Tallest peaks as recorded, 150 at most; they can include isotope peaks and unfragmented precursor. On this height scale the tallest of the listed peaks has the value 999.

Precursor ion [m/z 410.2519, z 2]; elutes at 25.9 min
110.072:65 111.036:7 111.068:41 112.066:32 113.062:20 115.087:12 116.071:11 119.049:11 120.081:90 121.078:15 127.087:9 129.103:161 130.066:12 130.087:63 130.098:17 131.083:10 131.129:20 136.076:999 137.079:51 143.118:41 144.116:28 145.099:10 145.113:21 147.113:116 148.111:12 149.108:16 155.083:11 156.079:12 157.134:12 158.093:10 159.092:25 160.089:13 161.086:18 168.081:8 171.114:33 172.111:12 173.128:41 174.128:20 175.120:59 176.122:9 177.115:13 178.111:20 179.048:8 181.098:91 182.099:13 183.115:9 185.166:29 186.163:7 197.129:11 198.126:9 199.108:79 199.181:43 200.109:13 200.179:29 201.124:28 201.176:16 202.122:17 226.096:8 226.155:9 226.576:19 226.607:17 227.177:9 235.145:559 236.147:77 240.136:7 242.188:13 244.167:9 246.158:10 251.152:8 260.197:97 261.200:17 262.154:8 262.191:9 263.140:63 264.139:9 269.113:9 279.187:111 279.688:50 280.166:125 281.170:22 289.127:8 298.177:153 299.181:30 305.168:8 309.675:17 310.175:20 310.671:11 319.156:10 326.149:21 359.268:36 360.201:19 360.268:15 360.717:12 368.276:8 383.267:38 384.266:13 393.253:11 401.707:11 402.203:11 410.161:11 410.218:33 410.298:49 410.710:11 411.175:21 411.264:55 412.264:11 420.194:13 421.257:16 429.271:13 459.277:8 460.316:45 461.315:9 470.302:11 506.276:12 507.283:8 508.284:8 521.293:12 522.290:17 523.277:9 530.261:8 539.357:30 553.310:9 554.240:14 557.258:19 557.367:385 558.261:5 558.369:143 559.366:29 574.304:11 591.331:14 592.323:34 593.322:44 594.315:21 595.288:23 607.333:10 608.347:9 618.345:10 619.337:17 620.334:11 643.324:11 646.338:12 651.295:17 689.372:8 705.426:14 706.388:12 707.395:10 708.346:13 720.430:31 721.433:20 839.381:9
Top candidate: VYPTVLK
Probability: 0.99
Alternative assignments: none in contention
Mods: none
Intensity explained: 67%
Cleavages seen: 6 of 6
Precursor neutral mass: 818.489 Da
Interpreted peaks: 147.113 -> y1; 260.197 -> y2; 359.268 -> y3; 460.316 -> y4; 557.367 -> y5; 279.187 -> y5²⁺; 720.430 -> y6; 360.717 -> y6²⁺; 263.140 -> b2; 129.103 -> y1-H2O; 130.087 -> y1-NH3; 242.188 -> y2-H2O; 539.357 -> y5-H2O; 235.145 -> a2; 171.114 -> int. PT-CO; 173.128 -> int. TV-CO; 181.098 -> int. PT-H2O; 183.115 -> int. TV-H2O; 199.108 -> int. PT; 201.124 -> int. TV; 280.166 -> int. PTV-H2O; 298.177 -> int. PTV; 411.264 -> int. PTVL; 136.076 -> Y immonium; 137.079 -> Y immonium iso1; 182.099 -> int. PT-H2O iso1; 236.147 -> a2 iso1; 261.200 -> y2 iso1; 279.688 -> y5²⁺ iso1; 281.170 -> int. PTV-H2O iso1; 299.181 -> int. PTV iso1; 360.268 -> y3 iso1; 412.264 -> int. PTVL iso1; 461.315 -> y4 iso1; 558.369 -> y5 iso1; 721.433 -> y6 iso1

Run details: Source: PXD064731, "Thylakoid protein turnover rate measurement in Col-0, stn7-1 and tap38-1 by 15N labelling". The sample derives from Arabidopsis thaliana. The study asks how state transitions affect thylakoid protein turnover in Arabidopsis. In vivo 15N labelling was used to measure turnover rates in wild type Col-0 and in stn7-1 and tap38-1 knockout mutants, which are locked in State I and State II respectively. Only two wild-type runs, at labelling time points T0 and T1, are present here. Experimental condition: strain: Col-0; genotype: wild type; treatment: 15N metabolic labelling. Cleaved with trypsin. The fragmentation method was HCD, and the measurements were made on Orbitrap Exploris 240.